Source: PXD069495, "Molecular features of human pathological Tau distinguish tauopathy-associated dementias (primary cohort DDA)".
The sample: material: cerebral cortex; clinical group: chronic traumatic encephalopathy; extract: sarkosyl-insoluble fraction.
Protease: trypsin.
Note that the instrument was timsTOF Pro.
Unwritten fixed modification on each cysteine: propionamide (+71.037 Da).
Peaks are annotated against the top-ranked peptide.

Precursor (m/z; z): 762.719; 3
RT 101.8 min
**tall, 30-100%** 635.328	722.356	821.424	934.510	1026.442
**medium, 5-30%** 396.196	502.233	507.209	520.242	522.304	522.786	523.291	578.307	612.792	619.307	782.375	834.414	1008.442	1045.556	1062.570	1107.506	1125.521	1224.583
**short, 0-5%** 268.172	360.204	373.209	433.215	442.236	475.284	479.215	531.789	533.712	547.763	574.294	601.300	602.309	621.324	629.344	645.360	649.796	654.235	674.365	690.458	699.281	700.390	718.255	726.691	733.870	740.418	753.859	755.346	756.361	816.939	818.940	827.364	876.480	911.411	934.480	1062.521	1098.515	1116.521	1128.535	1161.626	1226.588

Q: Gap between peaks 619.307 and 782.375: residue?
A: They sit 163.068 apart, and that matches tyrosine (Y) (residue mass 163.063).

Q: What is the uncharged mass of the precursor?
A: The expression (m/z − 1.00728) × 3 evaluates to 2285.135 Da.

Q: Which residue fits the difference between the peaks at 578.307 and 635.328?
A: It works out to 57.021, which fits glycine (G) (residue mass 57.021).

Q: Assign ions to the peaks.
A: 578.31 y5; 635.33 y6 +G; 722.36 y7 +S; 821.42 y8 +V; 934.51 y9 +I; 1062.57 y10 +Q; 531.79 y10++; 1161.63 y11 +V; 834.41 y15++; 373.21 b4; 520.24 b5 +M[Oxidation]; 619.31 b6 +V; 782.38 b7 +Y; 911.41 b8 +E; 1026.44 b9 +D; 1125.52 b10 +V; 1224.58 b11 +V; 1045.56 y10-NH3; 522.79 y10-H2O++; 502.23 b5-H2O; 601.30 b6-H2O; 1008.44 b9-H2O; 1107.51 b10-H2O; 507.21 internal-VYED; 523.29 y10-H2O++ M+1

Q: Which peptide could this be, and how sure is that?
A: SATLM[Oxidation]VYEDVVQIVSGFQGAR, firm, 99%

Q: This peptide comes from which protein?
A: Protein FAM171A1 (FAM171A1, Q5VUB5), residues 122 to 142.